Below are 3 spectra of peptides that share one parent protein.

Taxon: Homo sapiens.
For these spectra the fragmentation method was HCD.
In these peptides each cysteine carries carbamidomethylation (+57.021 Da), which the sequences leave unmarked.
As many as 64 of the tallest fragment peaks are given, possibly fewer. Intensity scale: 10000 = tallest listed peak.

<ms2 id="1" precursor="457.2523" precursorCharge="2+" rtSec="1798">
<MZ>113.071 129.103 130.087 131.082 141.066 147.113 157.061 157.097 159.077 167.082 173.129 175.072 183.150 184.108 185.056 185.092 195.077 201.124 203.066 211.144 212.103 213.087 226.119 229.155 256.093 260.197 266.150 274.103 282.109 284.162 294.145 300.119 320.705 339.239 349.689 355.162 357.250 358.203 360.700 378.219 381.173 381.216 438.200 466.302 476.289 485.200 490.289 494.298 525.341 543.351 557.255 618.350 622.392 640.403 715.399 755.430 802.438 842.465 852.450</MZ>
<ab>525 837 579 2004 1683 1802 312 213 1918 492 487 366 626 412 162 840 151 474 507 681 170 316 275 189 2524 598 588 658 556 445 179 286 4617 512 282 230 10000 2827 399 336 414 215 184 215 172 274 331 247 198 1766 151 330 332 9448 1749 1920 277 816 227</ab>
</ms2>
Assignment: ASDPSVPLK (firm, 99%)
Fragment assignments:
y1-H2O+ 129.10
y1-NH3+ 130.09
a2+ 131.08
b2-H2O+ 141.07
y1+ 147.11
internal PS-CO 157.10
b2+ 159.08
internal PS-H2O 167.08
internal SD-CO 175.07
internal PL-CO 183.15
internal SD-H2O 185.06
internal PS 185.09
internal SD 203.07
internal PL 211.14
internal DP 213.09
b3-H2O+ 256.09
y2+ 260.20
internal PSV-H2O 266.15
b3+ 274.10
internal SDP-H2O 282.11
internal PSV 284.16
internal SDP 300.12
y6++ 320.71
y3-H2O+ 339.24
y3+ 357.25
y7++ 378.22
internal PSVP 381.22
internal PSVPL 494.30
y5-H2O+ 525.34
y5+ 543.35
b6+ 557.26
y6-H2O+ 622.39
y6+ 640.40
y7+ 755.43
y8+ 842.47

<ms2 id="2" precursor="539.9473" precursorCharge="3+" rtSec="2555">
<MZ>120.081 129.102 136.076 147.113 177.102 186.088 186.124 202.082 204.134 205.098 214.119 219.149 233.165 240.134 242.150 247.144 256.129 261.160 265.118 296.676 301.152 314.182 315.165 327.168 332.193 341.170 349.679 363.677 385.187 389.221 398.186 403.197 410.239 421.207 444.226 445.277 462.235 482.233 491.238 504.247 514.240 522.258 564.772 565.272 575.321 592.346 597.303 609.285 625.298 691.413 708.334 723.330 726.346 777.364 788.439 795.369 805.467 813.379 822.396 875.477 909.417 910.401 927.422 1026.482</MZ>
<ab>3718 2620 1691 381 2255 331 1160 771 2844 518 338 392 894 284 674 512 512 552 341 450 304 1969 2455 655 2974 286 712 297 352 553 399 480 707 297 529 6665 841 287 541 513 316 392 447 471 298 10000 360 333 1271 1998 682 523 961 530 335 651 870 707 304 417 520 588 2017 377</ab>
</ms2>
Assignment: GFKEYTSNVFLQGK (firm, 99%)
Fragment assignments:
F immonium 120.08
y1-H2O+ 129.10
Y immonium 136.08
y1+ 147.11
a2+ 177.10
internal QG 186.09
y2-H2O+ 186.12
internal SN 202.08
y2+ 204.13
b2+ 205.10
internal NV 214.12
internal VF-CO 219.15
internal FL-CO 233.17
internal LQ 242.15
internal VF 247.14
internal FL 261.16
internal YT 265.12
y5++ 296.68
internal SNV 301.15
y3-H2O+ 314.18
y3-NH3+ 315.17
y3+ 332.19
b6++ 363.68
internal FLQ 389.22
b7-H2O++ 398.19
internal KEY-H2O 403.20
internal KEY 421.21
b4-H2O+ 444.23
y4+ 445.28
b4+ 462.24
internal KEYT 522.26
y5-NH3+ 575.32
y5+ 592.35
a5+ 597.30
b5+ 625.30
y6+ 691.41
b6-H2O+ 708.33
b6+ 726.35
b7-H2O+ 795.37
b7+ 813.38
b8-H2O+ 909.42
b8-NH3+ 910.40
b8+ 927.42
b9+ 1026.48

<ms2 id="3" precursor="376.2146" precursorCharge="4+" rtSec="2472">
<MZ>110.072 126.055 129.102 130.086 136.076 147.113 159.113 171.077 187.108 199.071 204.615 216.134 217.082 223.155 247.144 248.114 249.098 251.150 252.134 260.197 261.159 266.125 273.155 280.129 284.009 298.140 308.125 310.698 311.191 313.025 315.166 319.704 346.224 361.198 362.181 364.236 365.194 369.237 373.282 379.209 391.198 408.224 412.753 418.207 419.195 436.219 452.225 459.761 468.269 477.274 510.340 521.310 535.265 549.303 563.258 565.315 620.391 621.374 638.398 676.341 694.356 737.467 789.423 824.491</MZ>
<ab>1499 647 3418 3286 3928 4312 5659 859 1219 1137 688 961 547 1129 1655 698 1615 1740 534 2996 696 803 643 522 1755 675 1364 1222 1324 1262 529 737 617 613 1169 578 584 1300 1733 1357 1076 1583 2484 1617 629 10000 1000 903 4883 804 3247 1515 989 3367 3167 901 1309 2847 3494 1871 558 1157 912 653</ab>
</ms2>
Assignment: KSGYIESVQHILK (firm, 99%)
Fragment assignments:
H immonium 110.07
y1-H2O+ 129.10
y1-NH3+ 130.09
Y immonium 136.08
y1+ 147.11
internal SV-CO 159.11
internal SV 187.11
internal ES-H2O 199.07
b2+ 216.13
internal ES 217.08
internal HI-CO 223.16
internal HI 251.15
y2+ 260.20
internal QH 266.13
b3+ 273.16
internal SGY 308.13
y5-NH3++ 311.19
internal SVQ 315.17
y5++ 319.70
internal HIL 364.24
internal VQH 365.19
y6++ 369.24
y3+ 373.28
internal QHI 379.21
a4+ 408.22
y7++ 412.75
b4-H2O+ 418.21
b4-NH3+ 419.20
b4+ 436.22
internal SVQH 452.23
y8-H2O++ 468.27
y8++ 477.27
y4+ 510.34
a5+ 521.31
b5+ 549.30
y5-NH3+ 621.37
y5+ 638.40
y6+ 737.47
y7+ 824.49

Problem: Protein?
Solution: Mitochondrial genome maintenance exonuclease 1 (MGME1, Q9BQP7).

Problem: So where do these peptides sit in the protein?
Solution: ASDPSVPLK (114-122), GFKEYTSNVFLQGK (164-177), KSGYIESVQHILK (202-214).

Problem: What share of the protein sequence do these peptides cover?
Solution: 10% coverage, from 36 of 344 residues.